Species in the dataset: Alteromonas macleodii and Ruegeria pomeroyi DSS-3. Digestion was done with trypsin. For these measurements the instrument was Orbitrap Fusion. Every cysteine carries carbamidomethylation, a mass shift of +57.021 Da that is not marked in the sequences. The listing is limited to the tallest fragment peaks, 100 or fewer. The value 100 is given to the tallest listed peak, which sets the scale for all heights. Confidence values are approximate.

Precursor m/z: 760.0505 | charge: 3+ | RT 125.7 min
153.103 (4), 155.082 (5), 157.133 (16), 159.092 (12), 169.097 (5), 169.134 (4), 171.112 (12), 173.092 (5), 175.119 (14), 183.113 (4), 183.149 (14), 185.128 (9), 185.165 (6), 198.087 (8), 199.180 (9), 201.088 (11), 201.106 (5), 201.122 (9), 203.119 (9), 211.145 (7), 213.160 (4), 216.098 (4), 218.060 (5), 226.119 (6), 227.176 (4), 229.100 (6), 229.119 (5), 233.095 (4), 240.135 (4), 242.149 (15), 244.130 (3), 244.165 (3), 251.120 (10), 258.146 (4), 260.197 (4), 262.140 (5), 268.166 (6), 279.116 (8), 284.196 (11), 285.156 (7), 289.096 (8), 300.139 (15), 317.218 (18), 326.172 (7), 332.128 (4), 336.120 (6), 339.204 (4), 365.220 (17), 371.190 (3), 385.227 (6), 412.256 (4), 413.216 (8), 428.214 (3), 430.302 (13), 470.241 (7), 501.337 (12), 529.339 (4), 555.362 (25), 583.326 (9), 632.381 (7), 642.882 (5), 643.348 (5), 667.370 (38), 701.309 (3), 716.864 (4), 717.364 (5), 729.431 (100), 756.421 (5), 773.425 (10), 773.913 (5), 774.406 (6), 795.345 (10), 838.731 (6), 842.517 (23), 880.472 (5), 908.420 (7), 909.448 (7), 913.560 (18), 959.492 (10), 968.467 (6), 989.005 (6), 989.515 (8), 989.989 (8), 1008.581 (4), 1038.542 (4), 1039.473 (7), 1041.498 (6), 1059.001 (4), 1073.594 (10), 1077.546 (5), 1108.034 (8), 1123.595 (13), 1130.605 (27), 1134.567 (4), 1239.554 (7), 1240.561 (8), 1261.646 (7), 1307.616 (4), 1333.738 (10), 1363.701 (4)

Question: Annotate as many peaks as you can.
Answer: 260.197 is y2 +LK; 317.218 is y3 +G; 430.302 is y4 +I; 501.337 is y5 +A; 632.381 is y6 +M; 729.431 is y7 +P; 365.220 is y7(2+); 842.517 is y8 +L; 913.560 is y9 +A; 1073.594 is y10 +C; 1130.605 is y11 +G; 1261.646 is y12 +M; 171.112 is b2 +GL; 284.196 is b3 +I; 412.256 is b4 +Q; 643.348 is b7 +SSG; 756.421 is b8 +L; 153.103 is b2-H2O; 240.135 is internal-SGL-H2O; 242.149 is internal-AIG; 258.146 is internal-SGL; 289.096 is internal-GCA; 300.139 is internal-PMA; 470.241 is internal-PMAIG; 583.326 is internal-PMAIGL

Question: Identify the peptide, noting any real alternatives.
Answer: GLIQSSGLCTMGCALPMAIGLK - 99%

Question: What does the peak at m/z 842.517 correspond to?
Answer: What appears at m/z 842.517 is y8, namely the last 8 residues (LPMAIGLK), charge 1+.